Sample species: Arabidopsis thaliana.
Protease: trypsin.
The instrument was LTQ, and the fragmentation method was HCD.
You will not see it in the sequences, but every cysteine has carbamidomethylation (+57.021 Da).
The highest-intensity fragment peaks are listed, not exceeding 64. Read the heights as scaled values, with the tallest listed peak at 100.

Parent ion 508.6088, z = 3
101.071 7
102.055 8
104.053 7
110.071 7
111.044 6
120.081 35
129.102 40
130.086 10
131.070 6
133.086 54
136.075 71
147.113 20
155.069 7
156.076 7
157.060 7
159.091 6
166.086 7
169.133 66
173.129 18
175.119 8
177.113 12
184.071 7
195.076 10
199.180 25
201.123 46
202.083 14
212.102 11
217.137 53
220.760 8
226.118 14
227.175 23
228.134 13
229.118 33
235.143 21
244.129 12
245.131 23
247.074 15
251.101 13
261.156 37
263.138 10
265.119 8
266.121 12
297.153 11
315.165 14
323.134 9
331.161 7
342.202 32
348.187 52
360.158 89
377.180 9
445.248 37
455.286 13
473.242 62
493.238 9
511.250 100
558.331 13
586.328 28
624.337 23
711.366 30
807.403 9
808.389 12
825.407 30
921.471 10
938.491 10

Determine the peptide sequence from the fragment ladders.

The precursor ion at m/z 508.6088 carries charge 3+, so its neutral mass is 1522.805 Da.

y series, C-terminal end first, starting from the mass of water plus a proton (19.018):
y1 147.113: +128.095 = K
y2 261.156: +114.043 = N
y3 348.187: +87.031 = S
y4 511.250: +163.063 = Y
y5 624.337: +113.087 = L/I
y6 711.366: +87.029 = S
y7 825.407: +114.041 = N
y8 938.491: +113.084 = L/I
Difference between MH+ and the last y ion: 585.32 = a gap, not read here

Here is the b series, read from the N-terminus and starting from a proton (1.007):
b2 245.131: +244.124 = possibly F + P, or L/I + M (order not shown)
b3 360.158: +115.027 = D
b4 473.242: +113.084 = L/I
b5 586.328: +113.086 = L/I

From these steps alone: [244.124]DLLLNSLYSNK. Leu and Ile weigh the same, so both are written L.

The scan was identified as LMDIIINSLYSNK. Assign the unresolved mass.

LM accounts for the 244.124 gap (calc. 244.125).
Its calculated mass is 1522.807 Da, and the precursor gives 1522.805.

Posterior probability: 99%
What each peak is: 104.053 [imm. M], 129.102 [y1-H2O], 130.086 [y1-NH3], 136.075 [imm. Y], 147.113 [y1], 166.086 [y3-NH3^2], 173.129 [internal SL-CO], 184.071 [internal NS-H2O], 199.180 [internal II-CO], 201.123 [internal SL], 202.083 [internal NS], 217.137 [a2], 227.175 [internal II], 228.134 [internal IN], 229.118 [internal DI], 244.129 [y2-NH3], 245.131 [b2], 247.074 [internal MD], 251.101 [internal YS], 261.156 [y2], 297.153 [internal INS-H2O], 315.165 [internal INS], 331.161 [y3-NH3], 342.202 [internal DII], 348.187 [y3], 360.158 [b3], 445.248 [a4], 455.286 [internal DIII], 473.242 [b4], 493.238 [y4-H2O], 511.250 [y4], 558.331 [a5], 586.328 [b5], 624.337 [y5], 711.366 [y6], 807.403 [y7-H2O], 808.389 [y7-NH3], 825.407 [y7], 921.471 [y8-NH3], 938.491 [y8]